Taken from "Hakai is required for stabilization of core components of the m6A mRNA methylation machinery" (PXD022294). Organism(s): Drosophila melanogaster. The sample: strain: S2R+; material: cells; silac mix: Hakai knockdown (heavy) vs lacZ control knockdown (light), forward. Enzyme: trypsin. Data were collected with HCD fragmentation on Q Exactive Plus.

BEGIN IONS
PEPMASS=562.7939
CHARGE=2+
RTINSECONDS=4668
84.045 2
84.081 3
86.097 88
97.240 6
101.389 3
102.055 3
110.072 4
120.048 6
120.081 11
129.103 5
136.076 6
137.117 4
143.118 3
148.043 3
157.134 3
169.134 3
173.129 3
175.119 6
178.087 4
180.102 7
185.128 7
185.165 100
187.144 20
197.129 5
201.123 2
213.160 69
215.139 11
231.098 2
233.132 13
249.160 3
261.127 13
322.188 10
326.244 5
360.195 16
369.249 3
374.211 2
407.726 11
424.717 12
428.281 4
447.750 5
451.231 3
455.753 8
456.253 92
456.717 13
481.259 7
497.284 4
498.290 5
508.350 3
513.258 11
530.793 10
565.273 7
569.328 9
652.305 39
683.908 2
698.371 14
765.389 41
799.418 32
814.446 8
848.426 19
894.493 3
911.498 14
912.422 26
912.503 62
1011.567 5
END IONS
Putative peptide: VLM(+15.99)ISNEFR [99%]
Calculated mass: 1123.5696 Da | Precursor error: +3.3 ppm | Share of listed intensity explained: 57% | Bonds covered: 8 of 8 | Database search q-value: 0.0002 | Precursor neutral mass: 1123.573 Da
Explained peaks:
ion	m/z
y1+	175.119
y2+	322.188
y3+	451.231
y4+	565.273
y5+	652.305
y6+	765.389
y7+	912.422
y7++	456.717
y8++	513.258
b2+	213.160
b3+	360.195
y7-CH4SO+	848.426
y7-CH4SO++	424.717
y8-CH4SO++	481.259
a2+	185.165
p-CH4SO++	530.793
internal IS-CO	173.129
internal IS	201.123
internal LM(+15.99)-CO	233.132
internal LM(+15.99)	261.127
internal LM(+15.99)I	374.211
imm. E-H2O	84.045
imm. L/I	86.097
imm. E	102.055
imm. F	120.081